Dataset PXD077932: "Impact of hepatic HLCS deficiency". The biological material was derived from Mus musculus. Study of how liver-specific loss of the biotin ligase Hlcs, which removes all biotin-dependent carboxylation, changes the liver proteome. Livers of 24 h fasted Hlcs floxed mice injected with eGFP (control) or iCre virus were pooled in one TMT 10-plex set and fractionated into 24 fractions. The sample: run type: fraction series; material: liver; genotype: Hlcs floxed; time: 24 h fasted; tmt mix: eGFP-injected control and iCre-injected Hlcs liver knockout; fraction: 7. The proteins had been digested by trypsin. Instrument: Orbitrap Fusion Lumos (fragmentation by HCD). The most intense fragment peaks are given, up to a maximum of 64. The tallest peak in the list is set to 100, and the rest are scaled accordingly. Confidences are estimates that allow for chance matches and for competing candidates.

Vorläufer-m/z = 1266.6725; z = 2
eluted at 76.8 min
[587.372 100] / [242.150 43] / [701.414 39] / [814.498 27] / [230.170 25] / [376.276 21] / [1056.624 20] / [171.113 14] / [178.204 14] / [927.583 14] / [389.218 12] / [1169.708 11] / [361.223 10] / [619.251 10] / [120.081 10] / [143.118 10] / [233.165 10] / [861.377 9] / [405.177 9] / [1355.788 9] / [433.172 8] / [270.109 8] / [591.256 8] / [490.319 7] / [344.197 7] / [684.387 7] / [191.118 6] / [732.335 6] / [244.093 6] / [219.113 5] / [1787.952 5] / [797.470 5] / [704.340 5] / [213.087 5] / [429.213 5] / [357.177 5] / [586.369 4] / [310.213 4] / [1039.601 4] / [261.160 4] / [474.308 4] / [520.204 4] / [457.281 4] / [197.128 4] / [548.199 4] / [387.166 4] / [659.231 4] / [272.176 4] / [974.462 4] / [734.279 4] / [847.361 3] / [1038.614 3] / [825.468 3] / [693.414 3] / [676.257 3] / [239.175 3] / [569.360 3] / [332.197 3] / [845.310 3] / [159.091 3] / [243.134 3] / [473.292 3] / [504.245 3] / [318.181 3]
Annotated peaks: y1 +K[+229.1629] at 376.276; y2 +N at 490.319; y3 +P at 587.372; y4 +N at 701.414; y5 +L at 814.498; y6 +I at 927.583; y7 +E at 1056.624; y8 +I at 1169.708; y9 +W at 1355.788; y13 at 1787.952; b2 +GL at 171.113; b3 +A at 242.150; b4 +F at 389.218; y2-NH3 at 473.292; y3-H2O at 569.360; y4-NH3 at 684.387; y5-NH3 at 797.470; y7-H2O at 1038.614; y7-NH3 at 1039.601; a2 at 143.118; a4 at 361.223; internal-AF-CO at 191.118; internal-DP at 213.087; internal-AF at 219.113; internal-FI-CO at 233.165; internal-IE at 243.134; internal-QD at 244.093; internal-FI at 261.160; internal-PDG at 270.109; internal-LAF at 332.197; internal-IQD at 357.177; internal-WIE at 429.213; internal-PDGY at 433.172; internal-FIQD at 504.245; internal-PDGYW at 619.251; internal-PDGYWI at 732.335; immonium F at 120.081; immonium W at 159.091; tag ion at 230.170
First choice: GLAFIQDPDGYWIEILNPNK[+229.1629]
Assignment confidence: almost certain, 99%
Formula: C116[13C]4H179N26[15N]O33
Error: +1.6 ppm
Protein match: Lactoylglutathione lyase (Glo1, Q9CPU0)
Position in protein: 160-179
Organism: Mus musculus
Stretches of unproven order: G1-L2, I5-D7, P8-Y11